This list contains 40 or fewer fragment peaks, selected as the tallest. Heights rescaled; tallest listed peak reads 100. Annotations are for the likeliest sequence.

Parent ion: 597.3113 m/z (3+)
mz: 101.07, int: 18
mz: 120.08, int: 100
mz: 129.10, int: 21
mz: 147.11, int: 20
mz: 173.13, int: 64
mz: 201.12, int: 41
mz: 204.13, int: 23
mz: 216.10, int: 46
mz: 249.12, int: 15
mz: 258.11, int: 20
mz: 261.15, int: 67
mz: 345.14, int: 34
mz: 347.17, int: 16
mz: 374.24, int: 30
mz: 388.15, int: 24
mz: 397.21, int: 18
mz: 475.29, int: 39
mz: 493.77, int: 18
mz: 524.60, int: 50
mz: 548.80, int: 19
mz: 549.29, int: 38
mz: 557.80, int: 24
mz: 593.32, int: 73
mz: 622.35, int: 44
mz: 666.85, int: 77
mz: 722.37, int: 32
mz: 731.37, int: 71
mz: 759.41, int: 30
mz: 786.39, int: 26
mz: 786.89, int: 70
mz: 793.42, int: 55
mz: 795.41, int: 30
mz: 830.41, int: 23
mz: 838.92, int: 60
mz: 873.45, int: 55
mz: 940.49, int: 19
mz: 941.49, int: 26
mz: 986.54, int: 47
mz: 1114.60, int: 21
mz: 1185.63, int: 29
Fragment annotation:
* 101.07 = imm(Q)
* 120.08 = imm(F)
* 129.10 = y1-H2O+
* 147.11 = y1+
* 173.13 = a2+
* 201.12 = b2+
* 204.13 = y2+
* 216.10 = internal-SQ
* 249.12 = internal-FT
* 258.11 = internal-QE
* 261.15 = y3+
* 345.14 = internal-SQE
* 347.17 = internal-FAQ
* 374.24 = y4+
* 475.29 = y5+
* 493.77 = y9++
* 548.80 = y10-H2O++
* 549.29 = y10-NH3++
* 557.80 = y10++
* 593.32 = y11++
* 622.35 = y6+
* 666.85 = y12++
* 722.37 = y13-H2O++
* 731.37 = y13++
* 759.41 = y7+
* 786.39 = y14-H2O++
* 786.89 = y14-NH3++
* 795.41 = y14++
* 830.41 = y15-NH3++
* 838.92 = y15++
* 873.45 = y8+
* 986.54 = y9+
* 1114.60 = y10+
* 1185.63 = y11+
Ranking:
1. LSQEFAQLNHFTLGGK (confidence 99%)
Elemental formula: C81H124N22O24
Theoretical neutral mass: 1788.9159 Da
Matched intensity: 88%
Residues the ladder does not order: none

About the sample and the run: Recorded for this sample: run type: standard. Fragmentation method: HCD. Origin: chemical peptide synthesis.